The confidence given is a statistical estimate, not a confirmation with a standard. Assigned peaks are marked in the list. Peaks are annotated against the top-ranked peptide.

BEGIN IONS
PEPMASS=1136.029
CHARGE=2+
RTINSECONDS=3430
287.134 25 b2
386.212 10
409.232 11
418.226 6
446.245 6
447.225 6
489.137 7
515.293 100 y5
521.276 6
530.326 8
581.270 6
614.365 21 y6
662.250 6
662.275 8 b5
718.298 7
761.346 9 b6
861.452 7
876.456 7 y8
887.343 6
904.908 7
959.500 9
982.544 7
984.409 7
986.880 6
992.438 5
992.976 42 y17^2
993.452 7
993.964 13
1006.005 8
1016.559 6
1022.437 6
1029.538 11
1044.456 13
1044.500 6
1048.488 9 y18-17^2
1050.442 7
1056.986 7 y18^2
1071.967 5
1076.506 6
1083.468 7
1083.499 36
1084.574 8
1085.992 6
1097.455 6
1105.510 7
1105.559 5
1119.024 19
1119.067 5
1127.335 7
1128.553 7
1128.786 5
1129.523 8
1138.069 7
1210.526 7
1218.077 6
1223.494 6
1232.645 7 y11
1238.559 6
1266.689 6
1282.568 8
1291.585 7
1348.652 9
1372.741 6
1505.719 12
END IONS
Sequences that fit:
1. [+57.0215]-TQPYDVYDQVEFDVPVGSR (confidence 0.35)
Measured neutral mass: 2270.043 Da

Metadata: The biological material was derived from Homo sapiens. Sample conditions: strain: FreeStyle 293-F; material: cells; treatment: vehicle (DMSO); time: 10 min. The protein sample was treated with trypsin for digestion.